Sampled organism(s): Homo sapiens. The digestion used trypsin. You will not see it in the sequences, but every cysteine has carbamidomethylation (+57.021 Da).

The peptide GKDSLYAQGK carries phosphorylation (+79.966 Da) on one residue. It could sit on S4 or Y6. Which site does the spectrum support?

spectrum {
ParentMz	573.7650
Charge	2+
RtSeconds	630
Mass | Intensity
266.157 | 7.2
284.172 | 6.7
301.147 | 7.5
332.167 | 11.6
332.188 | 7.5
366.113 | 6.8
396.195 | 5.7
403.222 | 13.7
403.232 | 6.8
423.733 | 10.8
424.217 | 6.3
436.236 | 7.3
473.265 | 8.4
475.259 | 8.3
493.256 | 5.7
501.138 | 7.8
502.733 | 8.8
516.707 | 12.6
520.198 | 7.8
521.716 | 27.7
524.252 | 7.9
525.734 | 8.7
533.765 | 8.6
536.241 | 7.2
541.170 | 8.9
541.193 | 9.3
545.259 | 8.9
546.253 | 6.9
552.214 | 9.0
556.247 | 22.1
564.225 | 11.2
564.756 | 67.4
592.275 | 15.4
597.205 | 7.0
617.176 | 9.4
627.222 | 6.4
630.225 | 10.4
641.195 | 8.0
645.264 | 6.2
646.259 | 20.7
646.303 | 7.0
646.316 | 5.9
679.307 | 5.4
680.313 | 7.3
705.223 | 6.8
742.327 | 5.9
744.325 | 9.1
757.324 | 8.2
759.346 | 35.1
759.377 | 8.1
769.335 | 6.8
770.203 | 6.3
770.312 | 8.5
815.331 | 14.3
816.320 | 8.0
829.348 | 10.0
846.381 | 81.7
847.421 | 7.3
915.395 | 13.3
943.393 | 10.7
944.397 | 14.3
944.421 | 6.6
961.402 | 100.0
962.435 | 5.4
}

The answer is Y6, corresponding to GKDSLY(+79.97)AQGK. The evidence from y5 at 646.259 and y6 at 759.346 fits Y6 and not S4.

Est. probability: 0.99
Interpreted peaks:
b3 301.147
y3 332.188
y4 403.232
y9-H2O(2+) 536.241
y9(2+) 545.259
precursor-H2O(2+) 564.756
y5 646.259
y6-NH3 742.327
y6 759.346
b7 815.331
y7-NH3 829.348
y7 846.381
a8 915.395
b8 943.393
y8 961.402